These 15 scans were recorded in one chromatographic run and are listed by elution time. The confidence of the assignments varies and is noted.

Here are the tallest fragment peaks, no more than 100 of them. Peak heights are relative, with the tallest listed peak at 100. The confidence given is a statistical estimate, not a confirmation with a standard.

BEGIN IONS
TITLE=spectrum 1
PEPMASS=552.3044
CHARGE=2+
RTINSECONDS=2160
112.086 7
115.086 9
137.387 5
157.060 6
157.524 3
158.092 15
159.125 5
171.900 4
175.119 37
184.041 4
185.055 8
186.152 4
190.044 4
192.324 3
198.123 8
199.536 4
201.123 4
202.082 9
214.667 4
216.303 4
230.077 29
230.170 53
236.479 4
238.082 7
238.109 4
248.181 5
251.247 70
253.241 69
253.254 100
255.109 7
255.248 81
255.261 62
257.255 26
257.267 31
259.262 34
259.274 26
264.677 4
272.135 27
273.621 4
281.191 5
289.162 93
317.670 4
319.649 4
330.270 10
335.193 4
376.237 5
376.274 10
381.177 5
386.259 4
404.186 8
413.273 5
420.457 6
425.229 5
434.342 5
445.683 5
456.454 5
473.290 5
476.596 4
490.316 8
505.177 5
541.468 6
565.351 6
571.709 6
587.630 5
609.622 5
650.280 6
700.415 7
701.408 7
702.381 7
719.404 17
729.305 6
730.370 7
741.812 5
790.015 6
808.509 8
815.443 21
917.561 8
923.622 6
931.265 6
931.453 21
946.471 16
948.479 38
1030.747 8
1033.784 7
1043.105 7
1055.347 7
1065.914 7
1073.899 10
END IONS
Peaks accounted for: no assignments
Best candidate: unidentified

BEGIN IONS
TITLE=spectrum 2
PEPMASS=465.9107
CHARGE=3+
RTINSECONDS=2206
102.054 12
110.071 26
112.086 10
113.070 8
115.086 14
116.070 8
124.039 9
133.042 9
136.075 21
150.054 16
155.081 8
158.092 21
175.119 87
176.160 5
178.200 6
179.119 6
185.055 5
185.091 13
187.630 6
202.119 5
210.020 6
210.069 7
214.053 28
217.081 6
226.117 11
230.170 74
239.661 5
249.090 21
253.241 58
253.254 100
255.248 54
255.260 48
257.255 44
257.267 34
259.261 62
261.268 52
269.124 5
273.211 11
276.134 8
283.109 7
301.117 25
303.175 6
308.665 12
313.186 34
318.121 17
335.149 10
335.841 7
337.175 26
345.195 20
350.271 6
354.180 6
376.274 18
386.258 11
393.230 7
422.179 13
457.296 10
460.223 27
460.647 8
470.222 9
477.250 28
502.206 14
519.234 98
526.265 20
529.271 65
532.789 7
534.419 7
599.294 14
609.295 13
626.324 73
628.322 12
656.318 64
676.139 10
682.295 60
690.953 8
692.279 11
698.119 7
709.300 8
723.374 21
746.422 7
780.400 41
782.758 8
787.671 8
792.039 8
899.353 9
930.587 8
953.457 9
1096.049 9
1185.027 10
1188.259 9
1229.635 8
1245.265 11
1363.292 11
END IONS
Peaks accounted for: no assignments
Best candidate: none found

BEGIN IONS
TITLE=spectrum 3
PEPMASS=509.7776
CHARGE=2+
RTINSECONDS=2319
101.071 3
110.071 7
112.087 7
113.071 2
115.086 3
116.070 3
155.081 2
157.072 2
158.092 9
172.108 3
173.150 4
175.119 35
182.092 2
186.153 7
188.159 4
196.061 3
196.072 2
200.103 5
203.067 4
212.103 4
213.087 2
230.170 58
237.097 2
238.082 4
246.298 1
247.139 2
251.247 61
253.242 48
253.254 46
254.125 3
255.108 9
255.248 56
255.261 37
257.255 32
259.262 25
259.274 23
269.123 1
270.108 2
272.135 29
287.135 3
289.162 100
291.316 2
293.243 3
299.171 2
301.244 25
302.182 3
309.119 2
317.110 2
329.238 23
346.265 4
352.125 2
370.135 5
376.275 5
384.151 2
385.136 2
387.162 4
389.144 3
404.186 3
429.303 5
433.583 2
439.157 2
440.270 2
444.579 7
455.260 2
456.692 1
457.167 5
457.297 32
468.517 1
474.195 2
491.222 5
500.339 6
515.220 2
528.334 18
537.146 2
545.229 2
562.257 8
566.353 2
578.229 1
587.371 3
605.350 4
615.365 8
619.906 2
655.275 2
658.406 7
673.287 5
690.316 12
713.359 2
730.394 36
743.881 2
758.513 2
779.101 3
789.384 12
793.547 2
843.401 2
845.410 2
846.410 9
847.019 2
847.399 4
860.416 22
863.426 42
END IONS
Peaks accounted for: 101.071 imm(Q); 112.087 imm(R-NH3); 158.092 y1-NH3; 175.119 y1; 230.170 whole tag; 269.123 internal QAS-H2O; 272.135 y2-NH3; 287.135 internal QAS; 289.162 y2; 301.244 a1; 317.110 internal SDN; 329.238 b1; 387.162 y3-NH3; 404.186 y3; 429.303 a2; 440.270 b2-NH3; 457.297 b2; 474.195 y4-NH3; 491.222 y4; 500.339 a3; 528.334 b3; 545.229 y5-NH3; 562.257 y5; 587.371 a4; 615.365 b4; 673.287 y6-NH3; 690.316 y6; 730.394 b5
Best candidate: [+229.1629]-VQASDNR (confidence 0.90)

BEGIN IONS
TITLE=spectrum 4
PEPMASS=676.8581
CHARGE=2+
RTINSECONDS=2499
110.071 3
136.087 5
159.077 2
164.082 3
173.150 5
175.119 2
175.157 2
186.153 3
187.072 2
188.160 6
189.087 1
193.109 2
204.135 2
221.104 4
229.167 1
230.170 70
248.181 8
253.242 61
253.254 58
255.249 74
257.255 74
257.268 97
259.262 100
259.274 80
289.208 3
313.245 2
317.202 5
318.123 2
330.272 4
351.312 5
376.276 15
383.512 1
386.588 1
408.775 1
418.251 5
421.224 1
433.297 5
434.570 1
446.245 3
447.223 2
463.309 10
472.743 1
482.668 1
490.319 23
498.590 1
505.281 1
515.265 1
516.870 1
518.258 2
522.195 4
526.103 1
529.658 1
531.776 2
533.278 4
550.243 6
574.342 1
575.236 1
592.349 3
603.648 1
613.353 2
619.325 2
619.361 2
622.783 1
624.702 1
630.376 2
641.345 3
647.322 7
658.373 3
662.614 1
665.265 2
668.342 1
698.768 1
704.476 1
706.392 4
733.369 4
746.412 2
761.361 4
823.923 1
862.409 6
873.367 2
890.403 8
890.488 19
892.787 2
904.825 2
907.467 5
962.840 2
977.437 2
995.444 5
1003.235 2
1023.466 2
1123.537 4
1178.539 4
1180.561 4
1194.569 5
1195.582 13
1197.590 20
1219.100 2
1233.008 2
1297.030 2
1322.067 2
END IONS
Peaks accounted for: 230.170 whole tag; 289.208 a1; 317.202 b1; 376.276 y1; 418.251 a2; 446.245 b2; 463.309 y2; 505.281 a3; 515.265 b3-H2O; 533.278 b3; 574.342 y3-H2O; 592.349 y3; 619.325 a4; 647.322 b4; 668.342 prec-NH3++; 706.392 y4; 733.369 a5; 761.361 b5; 862.409 a6; 890.403 b6; 907.467 y6; 977.437 b7
Best candidate: [+229.1629]-SESNNESK[+229.1629] (confidence 0.90)

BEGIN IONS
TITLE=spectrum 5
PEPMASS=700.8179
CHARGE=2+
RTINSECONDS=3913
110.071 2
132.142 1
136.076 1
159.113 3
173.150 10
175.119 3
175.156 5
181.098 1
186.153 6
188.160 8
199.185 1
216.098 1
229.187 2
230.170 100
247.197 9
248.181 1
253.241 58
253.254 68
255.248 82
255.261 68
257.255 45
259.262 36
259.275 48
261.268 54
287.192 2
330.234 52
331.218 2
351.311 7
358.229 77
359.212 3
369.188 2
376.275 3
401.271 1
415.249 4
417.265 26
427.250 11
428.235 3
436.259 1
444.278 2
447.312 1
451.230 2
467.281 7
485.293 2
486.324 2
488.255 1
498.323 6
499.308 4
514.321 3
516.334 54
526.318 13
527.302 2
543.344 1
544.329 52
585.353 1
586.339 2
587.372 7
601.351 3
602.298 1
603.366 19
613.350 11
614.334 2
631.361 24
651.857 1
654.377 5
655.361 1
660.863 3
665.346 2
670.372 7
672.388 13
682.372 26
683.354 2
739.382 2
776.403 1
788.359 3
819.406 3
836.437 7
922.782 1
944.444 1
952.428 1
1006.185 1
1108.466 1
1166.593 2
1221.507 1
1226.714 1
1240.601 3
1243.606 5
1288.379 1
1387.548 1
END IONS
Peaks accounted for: no assignments
Best candidate: unassigned

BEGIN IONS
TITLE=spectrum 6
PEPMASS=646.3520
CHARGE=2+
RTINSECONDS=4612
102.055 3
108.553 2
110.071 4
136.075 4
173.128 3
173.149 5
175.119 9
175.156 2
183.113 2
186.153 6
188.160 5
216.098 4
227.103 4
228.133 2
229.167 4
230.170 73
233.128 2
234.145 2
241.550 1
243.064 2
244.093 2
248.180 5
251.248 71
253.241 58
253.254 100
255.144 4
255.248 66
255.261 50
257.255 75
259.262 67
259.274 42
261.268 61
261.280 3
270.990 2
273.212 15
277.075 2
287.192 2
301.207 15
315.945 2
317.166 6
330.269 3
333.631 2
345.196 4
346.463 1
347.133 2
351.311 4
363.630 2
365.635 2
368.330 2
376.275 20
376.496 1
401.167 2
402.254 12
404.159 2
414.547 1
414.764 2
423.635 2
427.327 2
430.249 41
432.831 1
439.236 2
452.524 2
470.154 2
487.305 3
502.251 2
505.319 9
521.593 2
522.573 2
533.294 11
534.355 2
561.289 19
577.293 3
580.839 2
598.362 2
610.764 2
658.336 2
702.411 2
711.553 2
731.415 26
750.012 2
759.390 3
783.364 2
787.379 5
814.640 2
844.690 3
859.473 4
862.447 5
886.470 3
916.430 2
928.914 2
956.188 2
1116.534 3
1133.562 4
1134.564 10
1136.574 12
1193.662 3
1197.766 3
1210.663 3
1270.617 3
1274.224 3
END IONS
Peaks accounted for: 102.055 imm(E); 230.170 whole tag; 273.212 a1; 301.207 b1; 376.275 y1; 402.254 a2; 430.249 b2; 487.305 y2-H2O; 505.319 y2; 533.294 a3; 561.289 b3; 658.336 b4; 731.415 y4; 759.390 a5; 787.379 b5; 862.447 y5; 916.430 b6
Best candidate: [+229.1629]-AEMPEEK[+229.1629] (confidence 0.60)

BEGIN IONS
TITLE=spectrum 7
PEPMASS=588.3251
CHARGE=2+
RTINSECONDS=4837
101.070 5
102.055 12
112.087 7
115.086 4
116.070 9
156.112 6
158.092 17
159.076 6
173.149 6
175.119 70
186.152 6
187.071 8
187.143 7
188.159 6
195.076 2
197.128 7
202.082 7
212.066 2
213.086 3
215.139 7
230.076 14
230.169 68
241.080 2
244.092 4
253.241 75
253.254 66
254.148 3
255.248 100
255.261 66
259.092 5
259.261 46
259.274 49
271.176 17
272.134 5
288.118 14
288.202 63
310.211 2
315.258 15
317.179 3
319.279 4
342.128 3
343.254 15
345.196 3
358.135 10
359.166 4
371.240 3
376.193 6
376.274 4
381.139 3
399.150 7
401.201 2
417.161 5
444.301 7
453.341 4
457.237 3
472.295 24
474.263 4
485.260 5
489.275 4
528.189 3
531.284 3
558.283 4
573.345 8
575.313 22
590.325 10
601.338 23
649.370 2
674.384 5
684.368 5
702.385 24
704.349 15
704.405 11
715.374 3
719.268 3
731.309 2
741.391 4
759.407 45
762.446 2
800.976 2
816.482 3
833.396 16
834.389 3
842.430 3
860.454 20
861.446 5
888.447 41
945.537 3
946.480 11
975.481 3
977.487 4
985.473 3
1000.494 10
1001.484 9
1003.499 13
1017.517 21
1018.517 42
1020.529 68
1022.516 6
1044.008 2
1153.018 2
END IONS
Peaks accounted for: 102.055 imm(E); 112.087 imm(R-NH3); 158.092 y1-NH3; 175.119 y1; 230.169 whole tag; 271.176 y2-NH3; 288.118 internal ETG; 288.202 y2; 315.258 a1; 343.254 b1; 401.201 internal TGEI; 417.161 internal EETG; 444.301 a2; 457.237 y4-NH3; 472.295 b2; 474.263 y4; 558.283 y5-NH3; 573.345 a3; 575.313 y5; 601.338 b3; 684.368 b4-H2O; 702.385 b4; 704.349 y6; 741.391 b5-H2O; 759.407 b5; 833.396 y7; 860.454 a6; 888.447 b6
Best candidate: [+229.1629]-LEETGEIR (confidence 0.95)

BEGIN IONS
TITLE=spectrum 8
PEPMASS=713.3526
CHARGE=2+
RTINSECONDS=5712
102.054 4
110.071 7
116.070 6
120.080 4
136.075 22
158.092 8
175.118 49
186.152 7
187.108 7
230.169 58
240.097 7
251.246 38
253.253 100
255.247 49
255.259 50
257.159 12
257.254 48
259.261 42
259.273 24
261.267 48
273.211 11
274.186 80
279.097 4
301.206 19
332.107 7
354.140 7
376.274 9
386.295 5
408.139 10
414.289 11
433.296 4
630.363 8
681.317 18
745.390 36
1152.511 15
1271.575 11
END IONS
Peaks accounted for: 102.054 imm(E); 136.075 imm(Y); 158.092 y1-NH3; 175.118 y1; 230.169 whole tag; 257.159 y2-NH3; 273.211 a1; 274.186 y2; 301.206 b1; 332.107 internal TDD; 386.295 a2; 408.139 internal DYE; 414.289 b2; 630.363 b4; 681.317 y5; 745.390 b5; 1152.511 b8
Best candidate: [+229.1629]-ALTDDYEDVR (confidence 0.90)

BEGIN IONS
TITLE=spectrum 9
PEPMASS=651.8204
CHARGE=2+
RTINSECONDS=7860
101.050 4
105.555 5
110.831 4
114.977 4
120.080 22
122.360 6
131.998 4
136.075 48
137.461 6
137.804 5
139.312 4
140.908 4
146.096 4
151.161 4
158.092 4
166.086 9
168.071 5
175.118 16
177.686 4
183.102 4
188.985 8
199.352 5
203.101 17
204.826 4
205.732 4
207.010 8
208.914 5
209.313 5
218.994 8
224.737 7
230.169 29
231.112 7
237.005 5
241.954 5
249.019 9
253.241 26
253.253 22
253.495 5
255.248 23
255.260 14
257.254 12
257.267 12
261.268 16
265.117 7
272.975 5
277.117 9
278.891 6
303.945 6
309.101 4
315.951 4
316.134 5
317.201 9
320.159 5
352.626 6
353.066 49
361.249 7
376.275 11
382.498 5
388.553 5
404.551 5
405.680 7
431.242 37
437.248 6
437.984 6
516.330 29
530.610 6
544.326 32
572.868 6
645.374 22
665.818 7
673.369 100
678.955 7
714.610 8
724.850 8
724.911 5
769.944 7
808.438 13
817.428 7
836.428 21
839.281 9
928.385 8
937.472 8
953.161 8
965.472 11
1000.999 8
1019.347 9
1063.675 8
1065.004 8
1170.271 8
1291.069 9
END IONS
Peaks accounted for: 120.080 imm(F); 136.075 imm(Y); 166.086 y1; 230.169 whole tag; 317.201 b1; 320.159 y3-H2O; 431.242 b2; 516.330 a3; 544.326 b3; 645.374 a4; 673.369 b4; 808.438 a5; 836.428 b5; 937.472 a6; 965.472 b6
Best candidate: [+229.1629]-SNLEYEATF (confidence 0.80)

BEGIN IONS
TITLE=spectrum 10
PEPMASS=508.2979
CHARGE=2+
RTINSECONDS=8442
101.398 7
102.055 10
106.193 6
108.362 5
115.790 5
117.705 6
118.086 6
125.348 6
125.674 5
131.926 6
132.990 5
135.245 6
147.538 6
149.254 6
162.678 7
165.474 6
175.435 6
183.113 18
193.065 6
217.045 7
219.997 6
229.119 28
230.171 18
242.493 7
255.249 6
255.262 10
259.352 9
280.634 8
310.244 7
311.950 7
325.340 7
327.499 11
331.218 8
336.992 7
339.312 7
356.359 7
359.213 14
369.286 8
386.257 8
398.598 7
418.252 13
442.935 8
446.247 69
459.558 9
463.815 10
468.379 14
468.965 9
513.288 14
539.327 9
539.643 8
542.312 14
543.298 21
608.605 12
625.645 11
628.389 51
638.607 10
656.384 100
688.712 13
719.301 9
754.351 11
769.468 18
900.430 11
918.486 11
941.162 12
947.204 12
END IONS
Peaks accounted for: 102.055 imm(E); 118.086 y1; 229.119 y2-H2O; 230.171 whole tag; 331.218 a1; 359.213 b1; 418.252 a2; 446.247 b2; 543.298 b3; 628.389 a4; 656.384 b4; 769.468 b5
Best candidate: [+229.1629]-ESPLLEV (confidence 0.75)

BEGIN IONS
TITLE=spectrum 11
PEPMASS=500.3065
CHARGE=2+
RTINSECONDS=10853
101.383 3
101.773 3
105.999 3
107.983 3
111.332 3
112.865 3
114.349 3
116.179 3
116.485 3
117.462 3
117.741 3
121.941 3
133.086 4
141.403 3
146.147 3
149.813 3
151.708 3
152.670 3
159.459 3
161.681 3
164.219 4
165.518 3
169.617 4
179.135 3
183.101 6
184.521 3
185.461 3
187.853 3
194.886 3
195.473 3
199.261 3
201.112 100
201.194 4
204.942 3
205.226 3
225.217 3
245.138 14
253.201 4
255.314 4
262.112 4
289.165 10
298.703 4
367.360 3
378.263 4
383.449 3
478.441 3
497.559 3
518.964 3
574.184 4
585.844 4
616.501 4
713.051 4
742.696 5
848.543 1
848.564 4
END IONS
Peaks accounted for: no assignments
Best candidate: no reliable match

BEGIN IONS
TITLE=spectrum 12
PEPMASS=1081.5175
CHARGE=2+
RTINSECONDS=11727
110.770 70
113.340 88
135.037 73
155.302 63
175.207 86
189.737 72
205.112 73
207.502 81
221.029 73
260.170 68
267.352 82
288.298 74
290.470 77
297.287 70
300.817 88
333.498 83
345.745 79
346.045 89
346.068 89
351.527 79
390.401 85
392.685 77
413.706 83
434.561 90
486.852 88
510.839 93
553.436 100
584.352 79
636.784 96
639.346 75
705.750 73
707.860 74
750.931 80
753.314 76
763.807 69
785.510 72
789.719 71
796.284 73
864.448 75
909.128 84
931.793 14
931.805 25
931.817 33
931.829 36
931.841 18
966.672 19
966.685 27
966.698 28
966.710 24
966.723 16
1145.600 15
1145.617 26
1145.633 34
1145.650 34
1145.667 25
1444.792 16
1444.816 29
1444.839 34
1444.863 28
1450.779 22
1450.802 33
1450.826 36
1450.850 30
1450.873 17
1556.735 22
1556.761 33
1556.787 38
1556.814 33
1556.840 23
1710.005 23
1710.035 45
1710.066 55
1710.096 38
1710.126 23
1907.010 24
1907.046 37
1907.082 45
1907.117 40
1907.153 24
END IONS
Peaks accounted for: no assignments
Best candidate: no confident match

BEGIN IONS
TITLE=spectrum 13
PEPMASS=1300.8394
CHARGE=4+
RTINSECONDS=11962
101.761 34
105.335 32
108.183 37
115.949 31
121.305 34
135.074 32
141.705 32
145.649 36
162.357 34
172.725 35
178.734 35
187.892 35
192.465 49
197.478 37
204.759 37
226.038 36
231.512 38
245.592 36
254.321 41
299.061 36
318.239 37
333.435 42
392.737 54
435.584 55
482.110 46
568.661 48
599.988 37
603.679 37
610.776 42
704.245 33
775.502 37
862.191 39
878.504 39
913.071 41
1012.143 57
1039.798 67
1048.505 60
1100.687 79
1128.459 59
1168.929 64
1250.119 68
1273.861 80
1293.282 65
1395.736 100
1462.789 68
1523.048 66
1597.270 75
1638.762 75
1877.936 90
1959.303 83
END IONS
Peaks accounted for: no assignments
Best candidate: none found

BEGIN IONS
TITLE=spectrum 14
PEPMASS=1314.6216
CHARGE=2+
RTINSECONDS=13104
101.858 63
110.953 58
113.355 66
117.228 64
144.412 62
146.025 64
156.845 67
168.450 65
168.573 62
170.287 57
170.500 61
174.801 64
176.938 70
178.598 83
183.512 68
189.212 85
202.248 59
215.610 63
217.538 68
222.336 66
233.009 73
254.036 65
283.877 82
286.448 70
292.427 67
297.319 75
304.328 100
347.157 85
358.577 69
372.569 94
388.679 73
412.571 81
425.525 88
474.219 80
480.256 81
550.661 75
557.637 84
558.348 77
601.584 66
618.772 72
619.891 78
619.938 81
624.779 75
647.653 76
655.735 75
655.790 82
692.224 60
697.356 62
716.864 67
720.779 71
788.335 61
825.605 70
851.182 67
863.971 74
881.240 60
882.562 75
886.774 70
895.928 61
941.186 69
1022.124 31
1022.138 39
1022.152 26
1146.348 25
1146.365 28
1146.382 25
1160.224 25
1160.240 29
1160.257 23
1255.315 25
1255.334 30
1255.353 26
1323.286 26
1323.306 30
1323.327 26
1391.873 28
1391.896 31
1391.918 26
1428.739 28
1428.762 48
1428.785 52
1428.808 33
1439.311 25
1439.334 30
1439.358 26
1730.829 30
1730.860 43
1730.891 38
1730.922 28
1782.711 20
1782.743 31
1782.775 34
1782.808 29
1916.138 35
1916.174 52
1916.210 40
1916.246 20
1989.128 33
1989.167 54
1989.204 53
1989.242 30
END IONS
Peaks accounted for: no assignments
Best candidate: unassigned

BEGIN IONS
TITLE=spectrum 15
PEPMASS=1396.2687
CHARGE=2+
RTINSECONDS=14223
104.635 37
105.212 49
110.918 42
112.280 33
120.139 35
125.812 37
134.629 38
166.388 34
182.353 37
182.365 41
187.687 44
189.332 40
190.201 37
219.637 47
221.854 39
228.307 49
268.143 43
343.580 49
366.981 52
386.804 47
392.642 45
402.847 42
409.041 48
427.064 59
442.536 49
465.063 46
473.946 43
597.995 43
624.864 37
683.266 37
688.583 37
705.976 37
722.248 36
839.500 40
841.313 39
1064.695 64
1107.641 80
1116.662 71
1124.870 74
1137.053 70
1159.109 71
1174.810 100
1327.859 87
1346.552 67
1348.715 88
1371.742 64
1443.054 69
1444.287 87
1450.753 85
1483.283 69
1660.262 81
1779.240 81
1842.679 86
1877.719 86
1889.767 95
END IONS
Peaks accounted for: no assignments
Best candidate: no peptide assigned

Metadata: Derived from Mytilus galloprovincialis. Conditions of this sample: material: oocytes; multiplexed conditions: seawater control, DMSO 1.5 M, ethylene glycol 1.5 M, each cryoprotectant with flash freezing or monitored slow freezing; fraction: 1. The proteins underwent trypsin digestion. MS instrument: LTQ Orbitrap Elite.